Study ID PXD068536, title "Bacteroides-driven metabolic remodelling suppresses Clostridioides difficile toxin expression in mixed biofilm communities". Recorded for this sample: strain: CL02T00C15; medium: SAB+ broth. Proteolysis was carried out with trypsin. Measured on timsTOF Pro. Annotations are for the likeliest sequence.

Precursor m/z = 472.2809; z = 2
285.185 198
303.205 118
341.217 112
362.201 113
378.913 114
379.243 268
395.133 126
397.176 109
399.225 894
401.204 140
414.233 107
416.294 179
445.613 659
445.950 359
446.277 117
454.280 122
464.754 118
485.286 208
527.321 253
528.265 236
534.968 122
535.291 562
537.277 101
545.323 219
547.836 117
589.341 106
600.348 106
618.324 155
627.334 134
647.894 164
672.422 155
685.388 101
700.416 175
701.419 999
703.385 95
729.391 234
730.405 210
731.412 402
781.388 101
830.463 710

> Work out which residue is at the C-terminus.
K, lysine.

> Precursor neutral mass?
With 1.00728 as the proton mass, (m/z − 1.00728) × 2 = 942.547 Da.

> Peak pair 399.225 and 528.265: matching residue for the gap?
Difference 129.040, in line with glutamate (E) (residue mass 129.043).

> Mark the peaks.
303.205 is y3+, 416.294 is y4+, 545.323 is y5+, 701.419 is y7+, 830.463 is y8+, 399.225 is b4+, 528.265 is b5+, 527.321 is y5-H2O+

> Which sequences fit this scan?
* IEGVELVGK 90%

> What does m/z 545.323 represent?
m/z 545.323 corresponds to y5+, i.e. the last 5 residues (ELVGK), charge 1+.

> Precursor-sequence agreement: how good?
Theoretical m/z 472.2766; mass error +9.2 ppm.